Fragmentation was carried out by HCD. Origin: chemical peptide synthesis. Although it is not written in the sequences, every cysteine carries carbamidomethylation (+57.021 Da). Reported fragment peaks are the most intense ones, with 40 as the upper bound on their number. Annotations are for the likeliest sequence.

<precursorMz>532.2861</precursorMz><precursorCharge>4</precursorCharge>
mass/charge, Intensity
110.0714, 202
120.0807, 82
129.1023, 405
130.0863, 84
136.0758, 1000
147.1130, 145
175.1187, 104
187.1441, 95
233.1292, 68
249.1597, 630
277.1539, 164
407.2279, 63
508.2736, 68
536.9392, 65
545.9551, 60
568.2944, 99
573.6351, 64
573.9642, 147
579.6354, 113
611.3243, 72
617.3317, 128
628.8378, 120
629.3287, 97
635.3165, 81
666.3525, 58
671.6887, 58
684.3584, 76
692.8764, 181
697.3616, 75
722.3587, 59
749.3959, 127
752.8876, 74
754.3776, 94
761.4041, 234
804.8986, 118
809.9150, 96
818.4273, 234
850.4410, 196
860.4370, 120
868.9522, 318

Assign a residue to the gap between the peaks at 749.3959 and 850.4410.
With a residue mass of 101.0477, threonine (T) matches the gap of 101.0451.

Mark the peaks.
147.1130,y1
407.2279,y3
749.3959,y6
850.4410,y7
692.8764,y11++
761.4041,y12++
818.4273,y13++
545.9551,y13+++
868.9522,y14++
579.6354,y14+++
617.3317,y15+++
671.6887,y16+++
277.1539,b2
129.1023,y1-H2O
130.0863,y1-NH3
684.3584,y11-NH3++
752.8876,y12-NH3++
809.9150,y13-NH3++
860.4370,y14-NH3++
249.1597,a2
110.0714,Imm-H
136.0758,Imm-Y

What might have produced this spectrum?
LYLTNHQRIHTGERPYK - very high, 99%

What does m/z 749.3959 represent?
The annotation at m/z 749.3959 is y6, which stands for the last 6 residues (GERPYK), charge 1+.

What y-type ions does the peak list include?
y1, y3, y6, y7, y11, y12, y13, y14, y15 and y16.

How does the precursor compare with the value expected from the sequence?
The calculated m/z is 532.2868, so the error is -1.3 ppm.

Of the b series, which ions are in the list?
b2.